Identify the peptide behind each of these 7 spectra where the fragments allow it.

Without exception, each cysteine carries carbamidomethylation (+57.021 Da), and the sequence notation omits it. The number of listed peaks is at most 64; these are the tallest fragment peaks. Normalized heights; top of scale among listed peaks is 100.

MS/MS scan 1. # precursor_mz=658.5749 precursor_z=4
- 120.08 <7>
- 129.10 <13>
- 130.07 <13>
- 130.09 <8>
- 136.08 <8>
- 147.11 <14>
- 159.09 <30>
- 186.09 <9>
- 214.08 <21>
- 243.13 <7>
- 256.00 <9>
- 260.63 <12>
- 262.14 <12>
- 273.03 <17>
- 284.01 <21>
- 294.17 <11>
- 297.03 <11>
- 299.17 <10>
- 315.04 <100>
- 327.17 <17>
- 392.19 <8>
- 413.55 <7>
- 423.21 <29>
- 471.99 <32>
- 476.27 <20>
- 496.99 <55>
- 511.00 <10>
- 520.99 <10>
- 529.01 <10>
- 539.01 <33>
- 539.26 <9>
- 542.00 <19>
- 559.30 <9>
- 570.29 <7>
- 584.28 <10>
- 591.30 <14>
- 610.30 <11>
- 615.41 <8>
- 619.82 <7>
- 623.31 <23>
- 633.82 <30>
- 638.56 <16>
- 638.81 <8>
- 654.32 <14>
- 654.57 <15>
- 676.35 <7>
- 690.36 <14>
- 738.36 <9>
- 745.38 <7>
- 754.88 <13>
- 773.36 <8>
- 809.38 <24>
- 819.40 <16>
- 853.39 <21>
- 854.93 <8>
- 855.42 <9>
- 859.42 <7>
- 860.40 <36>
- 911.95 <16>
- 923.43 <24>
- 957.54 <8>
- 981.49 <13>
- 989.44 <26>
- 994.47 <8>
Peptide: RHEPAFDKWVIEEANWM(+15.99)TLDK, almost certain, 99%
Modified residues: oxidation on M17; Calculated monoisotopic mass: 2630.2588 Da; Backbone bonds with an ion: 18 of 20
Peak assignments:
147.11 → y1
262.14 → y2
476.27 → y4
623.31 → y5
809.38 → y6
923.43 → y7
994.47 → y8
294.17 → b2
423.21 → b3
260.63 → b4^2
591.30 → b5
738.36 → b6
853.39 → b7
981.49 → b8
584.28 → b9^2
633.82 → b10^2
690.36 → b11^2
754.88 → b12^2
819.40 → b13^2
854.93 → b14^2
570.29 → b14^3
911.95 → b15^2
129.10 → y1-H2O
130.09 → y1-NH3
559.30 → y5-CH4SO
745.38 → y6-CH4SO
654.32 → parent-NH3^4
120.08 → immonium F
159.09 → immonium W
654.57 → parent-NH3^4 M+1

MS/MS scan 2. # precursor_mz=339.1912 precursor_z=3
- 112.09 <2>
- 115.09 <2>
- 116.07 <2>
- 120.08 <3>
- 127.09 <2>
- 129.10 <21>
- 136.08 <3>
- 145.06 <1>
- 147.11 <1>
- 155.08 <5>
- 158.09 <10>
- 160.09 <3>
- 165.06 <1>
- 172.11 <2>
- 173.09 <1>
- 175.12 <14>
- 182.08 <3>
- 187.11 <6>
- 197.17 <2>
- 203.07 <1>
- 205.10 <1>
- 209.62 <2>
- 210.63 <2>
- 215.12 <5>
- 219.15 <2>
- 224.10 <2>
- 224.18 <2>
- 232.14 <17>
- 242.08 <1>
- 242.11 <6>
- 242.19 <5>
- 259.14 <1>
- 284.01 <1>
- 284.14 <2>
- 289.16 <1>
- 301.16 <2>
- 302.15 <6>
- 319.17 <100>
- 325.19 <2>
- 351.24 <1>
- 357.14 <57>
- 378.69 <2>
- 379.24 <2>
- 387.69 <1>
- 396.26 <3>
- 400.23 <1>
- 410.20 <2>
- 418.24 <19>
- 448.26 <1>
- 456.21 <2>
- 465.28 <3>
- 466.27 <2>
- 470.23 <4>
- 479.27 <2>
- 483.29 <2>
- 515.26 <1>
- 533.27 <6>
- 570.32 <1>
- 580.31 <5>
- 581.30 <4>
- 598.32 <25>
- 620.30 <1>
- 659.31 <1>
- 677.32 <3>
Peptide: KLPGSDVSGR, almost certain, 99%
Modified residues: none; Calculated monoisotopic mass: 1014.5458 Da; Backbone bonds with an ion: 8 of 9
Peak assignments:
175.12 → y1
232.14 → y2
319.17 → y3
160.09 → y3^2
418.24 → y4
209.62 → y4^2
533.27 → y5
620.30 → y6
677.32 → y7
387.69 → y8^2
242.19 → b2
396.26 → b4
483.29 → b5
598.32 → b6
158.09 → y1-NH3
215.12 → y2-NH3
301.16 → y3-H2O
302.15 → y3-NH3
400.23 → y4-H2O
515.26 → y5-H2O
659.31 → y7-H2O
378.69 → y8-H2O^2
224.18 → b2-H2O
379.24 → b4-NH3
465.28 → b5-H2O
466.27 → b5-NH3
580.31 → b6-H2O
581.30 → b6-NH3
570.32 → a6
127.09 → int(PG-CO)
145.06 → int(GS)
155.08 → int(PG)
187.11 → int(VS)
203.07 → int(SD)
224.10 → int(PGS-H2O)
242.11 → int(PGS)
357.14 → int(PGSD)
456.21 → int(PGSDV)
112.09 → immonium R-NH3

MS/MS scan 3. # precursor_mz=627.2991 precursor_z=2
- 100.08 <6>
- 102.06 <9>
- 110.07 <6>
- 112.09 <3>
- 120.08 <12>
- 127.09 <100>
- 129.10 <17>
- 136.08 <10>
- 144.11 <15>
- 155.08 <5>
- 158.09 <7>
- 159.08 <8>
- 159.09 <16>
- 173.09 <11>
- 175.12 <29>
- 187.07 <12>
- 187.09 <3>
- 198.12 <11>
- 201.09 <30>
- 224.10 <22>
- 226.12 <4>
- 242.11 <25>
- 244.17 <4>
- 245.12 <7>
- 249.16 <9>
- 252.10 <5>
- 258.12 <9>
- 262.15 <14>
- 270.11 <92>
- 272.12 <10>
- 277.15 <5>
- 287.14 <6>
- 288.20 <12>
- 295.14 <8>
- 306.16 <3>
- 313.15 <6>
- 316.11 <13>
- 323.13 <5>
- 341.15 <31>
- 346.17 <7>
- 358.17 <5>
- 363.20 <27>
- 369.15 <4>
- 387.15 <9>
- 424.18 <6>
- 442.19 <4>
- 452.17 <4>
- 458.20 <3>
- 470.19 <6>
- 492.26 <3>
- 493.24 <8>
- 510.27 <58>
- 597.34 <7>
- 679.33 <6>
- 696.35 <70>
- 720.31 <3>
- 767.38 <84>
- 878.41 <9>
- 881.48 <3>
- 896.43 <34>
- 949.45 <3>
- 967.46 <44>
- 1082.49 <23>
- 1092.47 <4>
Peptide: (+43.01)-KDAEAWFTSR, almost certain, 99%
Modified residues: carbamylation on the N-terminus; Calculated monoisotopic mass: 1252.5837 Da; Backbone bonds with an ion: 9 of 9
Peak assignments:
175.12 → y1
262.15 → y2
363.20 → y3
510.27 → y4
696.35 → y5
767.38 → y6
896.43 → y7
967.46 → y8
1082.49 → y9
287.14 → b2
358.17 → b3
158.09 → y1-NH3
245.12 → y2-NH3
346.17 → y3-NH3
492.26 → y4-H2O
493.24 → y4-NH3
878.41 → y7-H2O
949.45 → y8-H2O
270.11 → b2-NH3
341.15 → b3-NH3
470.19 → b4-NH3
144.11 → a1
159.08 → int(DA-CO)
173.09 → int(AE-CO)
187.07 → int(DA)
201.09 → int(AE)
258.12 → int(AW)
272.12 → int(AEA)
316.11 → int(DAE)
387.15 → int(DAEA)
458.20 → int(AEAW)
102.06 → immonium E
112.09 → immonium R-NH3
120.08 → immonium F
159.09 → immonium W

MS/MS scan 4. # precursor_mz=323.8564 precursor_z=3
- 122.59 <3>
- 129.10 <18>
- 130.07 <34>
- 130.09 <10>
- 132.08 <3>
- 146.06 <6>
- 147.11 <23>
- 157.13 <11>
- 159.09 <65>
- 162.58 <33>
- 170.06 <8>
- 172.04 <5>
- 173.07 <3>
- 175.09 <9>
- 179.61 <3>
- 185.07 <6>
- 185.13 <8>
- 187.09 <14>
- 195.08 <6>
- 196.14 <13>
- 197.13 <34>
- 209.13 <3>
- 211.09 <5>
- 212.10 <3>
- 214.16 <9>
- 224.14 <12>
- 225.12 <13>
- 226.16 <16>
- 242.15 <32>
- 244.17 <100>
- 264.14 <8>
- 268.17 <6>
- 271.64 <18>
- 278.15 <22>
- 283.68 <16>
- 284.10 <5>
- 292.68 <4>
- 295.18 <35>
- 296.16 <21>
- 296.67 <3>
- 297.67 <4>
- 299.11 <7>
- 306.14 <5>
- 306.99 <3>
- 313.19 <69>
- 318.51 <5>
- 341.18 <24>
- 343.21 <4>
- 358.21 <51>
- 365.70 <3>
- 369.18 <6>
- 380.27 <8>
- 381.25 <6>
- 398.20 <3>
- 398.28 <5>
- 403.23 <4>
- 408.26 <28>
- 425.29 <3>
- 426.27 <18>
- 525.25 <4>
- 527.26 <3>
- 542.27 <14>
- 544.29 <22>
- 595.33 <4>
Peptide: QLALWNPK, almost certain, 99%
Modified residues: none; Calculated monoisotopic mass: 968.5444 Da; Backbone bonds with an ion: 6 of 7
Peak assignments:
147.11 → y1
244.17 → y2
122.59 → y2^2
358.21 → y3
179.61 → y3^2
544.29 → y4
242.15 → b2
313.19 → b3
426.27 → b4
129.10 → y1-H2O
130.09 → y1-NH3
226.16 → y2-H2O
341.18 → y3-NH3
527.26 → y4-NH3
264.14 → y4-NH3^2
224.14 → b2-H2O
225.12 → b2-NH3
295.18 → b3-H2O
296.16 → b3-NH3
408.26 → b4-H2O
595.33 → b5-NH3
214.16 → a2
398.28 → a4
157.13 → int(LA-CO)
185.13 → int(LA)
212.10 → int(NP)
159.09 → immonium W

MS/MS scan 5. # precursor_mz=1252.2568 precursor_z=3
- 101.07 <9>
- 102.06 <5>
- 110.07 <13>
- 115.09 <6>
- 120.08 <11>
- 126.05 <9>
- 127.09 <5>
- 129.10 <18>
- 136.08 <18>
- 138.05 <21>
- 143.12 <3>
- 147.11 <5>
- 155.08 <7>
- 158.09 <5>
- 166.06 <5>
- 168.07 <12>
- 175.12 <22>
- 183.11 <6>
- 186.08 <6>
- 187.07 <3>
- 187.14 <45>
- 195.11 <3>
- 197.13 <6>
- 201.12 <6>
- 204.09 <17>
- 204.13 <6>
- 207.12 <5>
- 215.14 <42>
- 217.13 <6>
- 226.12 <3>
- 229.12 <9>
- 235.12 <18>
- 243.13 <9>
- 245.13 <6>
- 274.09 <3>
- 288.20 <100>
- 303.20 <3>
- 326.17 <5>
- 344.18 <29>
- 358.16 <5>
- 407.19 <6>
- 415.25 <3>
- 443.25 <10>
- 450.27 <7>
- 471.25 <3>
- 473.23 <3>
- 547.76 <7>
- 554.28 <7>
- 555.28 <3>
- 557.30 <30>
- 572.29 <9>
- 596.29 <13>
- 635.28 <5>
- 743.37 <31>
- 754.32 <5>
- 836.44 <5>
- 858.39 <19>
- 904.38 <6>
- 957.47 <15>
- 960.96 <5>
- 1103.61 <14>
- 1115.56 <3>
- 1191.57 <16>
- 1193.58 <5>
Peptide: TLEVEIEPGVRDGM(+15.99)EYPFIGEGEPHVDGEPGDLR, highly likely, 90%
Modified residues: oxidation on M14; Calculated monoisotopic mass: 3753.7468 Da; Backbone bonds with an ion: 13 of 33
Peak assignments:
175.12 → y1
288.20 → y2
557.30 → y5
743.37 → y7
858.39 → y8
957.47 → y9
547.76 → y10^2
1191.57 → y11
596.29 → y11^2
960.96 → y18^2
215.14 → b2
344.18 → b3
443.25 → b4
572.29 → b5
158.09 → y1-NH3
197.13 → b2-H2O
326.17 → b3-H2O
554.28 → b5-H2O
187.14 → a2
415.25 → a4
127.09 → int(PG-CO)
155.08 → int(PG)
187.07 → int(GE)
201.12 → int(EV-CO)
207.12 → int(PH-CO)
217.13 → int(PF-CO)
229.12 → int(EV)
235.12 → int(PH)
243.13 → int(LE)
245.13 → int(PF)
358.16 → int(EVE)
471.25 → int(LEVE)
635.28 → int(PHVDGE)
102.06 → immonium E
110.07 → immonium H
120.08 → immonium F
136.08 → immonium Y

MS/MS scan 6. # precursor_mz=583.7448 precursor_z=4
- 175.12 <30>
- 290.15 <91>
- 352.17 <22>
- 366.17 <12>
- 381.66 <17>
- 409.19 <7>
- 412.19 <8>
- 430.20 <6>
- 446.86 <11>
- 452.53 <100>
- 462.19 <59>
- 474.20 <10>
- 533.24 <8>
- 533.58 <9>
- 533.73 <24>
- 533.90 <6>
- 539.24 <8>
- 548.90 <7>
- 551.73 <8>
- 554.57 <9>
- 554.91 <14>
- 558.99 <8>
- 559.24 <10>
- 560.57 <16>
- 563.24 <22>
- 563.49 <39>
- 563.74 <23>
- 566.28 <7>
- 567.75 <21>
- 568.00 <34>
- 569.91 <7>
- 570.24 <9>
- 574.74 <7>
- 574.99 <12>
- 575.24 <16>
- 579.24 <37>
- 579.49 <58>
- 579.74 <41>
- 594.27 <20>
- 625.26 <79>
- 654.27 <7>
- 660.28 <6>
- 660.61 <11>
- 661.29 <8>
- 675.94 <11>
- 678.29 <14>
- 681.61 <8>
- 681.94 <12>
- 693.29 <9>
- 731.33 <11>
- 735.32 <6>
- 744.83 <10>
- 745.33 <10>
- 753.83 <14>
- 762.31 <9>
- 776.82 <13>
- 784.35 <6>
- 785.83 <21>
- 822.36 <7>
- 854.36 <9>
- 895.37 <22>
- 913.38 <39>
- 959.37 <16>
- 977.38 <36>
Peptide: EGSRPMM(+15.99)GDHRDGQHYGDDR, about even, 50%; EGSRPM(+15.99)MGDHRDGQHYGDDR, about even, 40%
Peak assignments (best match):
175.12 → y1
290.15 → y2
462.19 → y4
625.26 → y5
762.31 → y6
381.66 → y6^2
474.20 → y8^2
678.29 → y11^2
452.53 → y11^3
430.20 → b4
977.38 → b9
693.29 → b12^2
785.83 → b14^2
854.36 → b15^2
569.91 → b15^3
681.61 → b18^3
412.19 → b4-H2O
913.38 → b9-CH4SO
959.37 → b9-H2O
776.82 → b14-H2O^2
567.75 → parent-CH4SO^4
579.24 → parent-H2O^4
579.49 → parent-NH3^4
409.19 → int(DHR)
568.00 → parent-CH4SO^4 M+1
570.24 → b15^3 M+1
579.74 → parent-NH3^4 M+1
681.94 → b18^3 M+1

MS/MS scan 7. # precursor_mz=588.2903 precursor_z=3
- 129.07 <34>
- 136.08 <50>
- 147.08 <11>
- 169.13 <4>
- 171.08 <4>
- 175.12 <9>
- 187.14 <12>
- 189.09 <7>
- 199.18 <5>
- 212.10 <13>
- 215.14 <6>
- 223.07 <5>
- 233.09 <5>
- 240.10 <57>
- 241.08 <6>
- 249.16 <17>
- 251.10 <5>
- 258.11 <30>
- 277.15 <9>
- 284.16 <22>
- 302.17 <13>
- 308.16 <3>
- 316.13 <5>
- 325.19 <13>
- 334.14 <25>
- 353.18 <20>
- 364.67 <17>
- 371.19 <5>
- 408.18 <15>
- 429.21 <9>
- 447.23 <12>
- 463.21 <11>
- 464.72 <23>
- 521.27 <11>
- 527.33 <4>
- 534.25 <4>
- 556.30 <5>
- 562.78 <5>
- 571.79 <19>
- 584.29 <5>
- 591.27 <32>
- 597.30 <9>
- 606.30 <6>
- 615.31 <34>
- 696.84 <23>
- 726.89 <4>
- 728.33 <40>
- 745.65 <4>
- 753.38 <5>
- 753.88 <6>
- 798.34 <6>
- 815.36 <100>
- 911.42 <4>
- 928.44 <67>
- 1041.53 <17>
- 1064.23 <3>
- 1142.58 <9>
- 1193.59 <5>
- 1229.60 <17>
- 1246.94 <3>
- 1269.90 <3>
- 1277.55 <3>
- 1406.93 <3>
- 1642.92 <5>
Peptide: EQLYSTILSHQCQR, almost certain, 99%
Modified residues: only the fixed ones; Calculated monoisotopic mass: 1761.8468 Da; Backbone bonds with an ion: 11 of 13
Peak assignments:
175.12 → y1
463.21 → y3
591.27 → y4
728.33 → y5
364.67 → y5^2
815.36 → y6
408.18 → y6^2
928.44 → y7
464.72 → y7^2
1041.53 → y8
521.27 → y8^2
1142.58 → y9
571.79 → y9^2
1229.60 → y10
615.31 → y10^2
696.84 → y11^2
753.38 → y12^2
258.11 → b2
371.19 → b3
534.25 → b4
798.34 → y6-NH3
911.42 → y7-NH3
562.78 → y9-H2O^2
606.30 → y10-H2O^2
240.10 → b2-H2O
241.08 → b2-NH3
353.18 → b3-H2O
171.08 → int(ST-H2O)
187.14 → int(TI-CO)
189.09 → int(ST)
215.14 → int(TI)
233.09 → int(YS-H2O)
249.16 → int(LY-CO)
251.10 → int(YS)
277.15 → int(LY)
284.16 → int(STI-H2O)
302.17 → int(STI)
136.08 → immonium Y
753.88 → y12^2 M+1

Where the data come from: The sample was obtained from Homo sapiens. Enzyme used for proteolysis: trypsin. Fragmentation | HCD.